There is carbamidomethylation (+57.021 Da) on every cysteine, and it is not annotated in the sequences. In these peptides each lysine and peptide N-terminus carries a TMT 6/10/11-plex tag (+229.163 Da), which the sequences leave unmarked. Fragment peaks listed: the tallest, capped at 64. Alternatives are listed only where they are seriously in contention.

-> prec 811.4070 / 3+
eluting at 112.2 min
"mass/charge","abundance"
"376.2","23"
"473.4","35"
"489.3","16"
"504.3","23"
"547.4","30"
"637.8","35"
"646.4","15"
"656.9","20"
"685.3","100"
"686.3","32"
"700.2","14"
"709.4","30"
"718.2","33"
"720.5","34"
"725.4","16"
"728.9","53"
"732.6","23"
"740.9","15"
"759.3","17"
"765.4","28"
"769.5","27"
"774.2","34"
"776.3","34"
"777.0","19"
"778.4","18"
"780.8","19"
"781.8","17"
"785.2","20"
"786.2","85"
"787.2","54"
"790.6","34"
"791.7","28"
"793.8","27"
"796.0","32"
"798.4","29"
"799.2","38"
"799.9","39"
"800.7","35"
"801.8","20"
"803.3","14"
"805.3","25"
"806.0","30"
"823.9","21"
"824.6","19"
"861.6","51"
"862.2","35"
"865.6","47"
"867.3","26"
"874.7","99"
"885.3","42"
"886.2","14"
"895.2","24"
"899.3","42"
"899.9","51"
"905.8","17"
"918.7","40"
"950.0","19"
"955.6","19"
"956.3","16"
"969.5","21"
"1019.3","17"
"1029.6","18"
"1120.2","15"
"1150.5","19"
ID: SWWMENGPGCLVTPVLNSR
Confidence: very likely
Also possible: none
Molecular formula: C105[13C]4H167N28[15N]O30S2
Calculated mass: 2431.1980 Da
Precursor mass error: +0.5 ppm
Matched intensity: 34%
Fragment matches: 376.2 [y3], 489.3 [y4], 637.8 [b9(2+)], 656.9 [y12(2+)], 685.3 [y6], 686.3 [y6 13C], 718.2 [b10(2+)], 765.4 [b11-H2O(2+)], 774.2 [b11(2+)], 786.2 [y7], 787.2 [y7 13C], 823.9 [b12(2+)], 867.3 [y8-H2O], 874.7 [b13(2+)], 885.3 [y8], 886.2 [y8 13C]

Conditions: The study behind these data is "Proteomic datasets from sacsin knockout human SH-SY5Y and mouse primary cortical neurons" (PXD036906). Origin (species): Mus musculus. Digestion protease: trypsin. How were the ions fragmented? By CID. Low-resolution MS/MS; allow 0.5 m/z on fragment masses.